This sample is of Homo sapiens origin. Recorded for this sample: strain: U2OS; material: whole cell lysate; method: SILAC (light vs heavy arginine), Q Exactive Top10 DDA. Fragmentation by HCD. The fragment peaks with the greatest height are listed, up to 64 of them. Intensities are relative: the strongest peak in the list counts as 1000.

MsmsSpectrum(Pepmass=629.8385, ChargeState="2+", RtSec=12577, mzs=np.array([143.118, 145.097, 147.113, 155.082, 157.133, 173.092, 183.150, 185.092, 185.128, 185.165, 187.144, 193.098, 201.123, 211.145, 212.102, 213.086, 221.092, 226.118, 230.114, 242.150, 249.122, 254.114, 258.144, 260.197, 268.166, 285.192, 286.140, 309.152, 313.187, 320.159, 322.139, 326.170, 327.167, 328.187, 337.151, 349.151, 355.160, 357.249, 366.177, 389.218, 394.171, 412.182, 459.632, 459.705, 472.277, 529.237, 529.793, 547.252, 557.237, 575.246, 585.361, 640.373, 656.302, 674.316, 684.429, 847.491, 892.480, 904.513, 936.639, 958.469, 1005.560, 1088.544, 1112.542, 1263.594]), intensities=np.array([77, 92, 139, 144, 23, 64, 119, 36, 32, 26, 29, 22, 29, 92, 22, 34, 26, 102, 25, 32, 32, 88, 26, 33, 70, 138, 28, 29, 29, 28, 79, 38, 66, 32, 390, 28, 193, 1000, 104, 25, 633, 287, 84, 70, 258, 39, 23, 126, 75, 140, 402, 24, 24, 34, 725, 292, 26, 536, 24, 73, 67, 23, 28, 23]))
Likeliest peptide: (-17.03)-QAATGYVIDPIK - confident
Formula: C58H91N13O18; Calculated mass: 1257.6605 Da; Error: +1.5 ppm; Cleavages seen: 9 of 11; Protein match: Plectin (PLEC, Q15149); Position in protein: 4107-4118; Protein's organism: Homo sapiens
Ion assignments: 145.097 (internal-AT-CO), 147.113 (y1), 155.082 (a2), 173.092 (internal-AT), 183.150 (internal-PI-CO), 185.092 (internal-DP-CO), 193.098 (internal-GY-CO), 211.145 (internal-PI), 212.102 (internal-ATG-H2O), 213.086 (internal-DP), 221.092 (internal-GY), 226.118 (a3), 230.114 (internal-ATG), 254.114 (b3), 260.197 (y2), 320.159 (internal-GYV), 322.139 (internal-TGY), 326.170 (internal-IDP), 327.167 (a4), 328.187 (internal-VID), 337.151 (b4-H2O), 355.160 (b4), 357.249 (y3), 394.171 (b5-H2O), 412.182 (b5), 472.277 (y4), 529.793 (y10-H2O++), 547.252 (a6), 557.237 (b6-H2O), 575.246 (b6), 585.361 (y5), 656.302 (b7-H2O), 674.316 (b7), 684.429 (y6), 847.491 (y7), 904.513 (y8), 1005.560 (y9)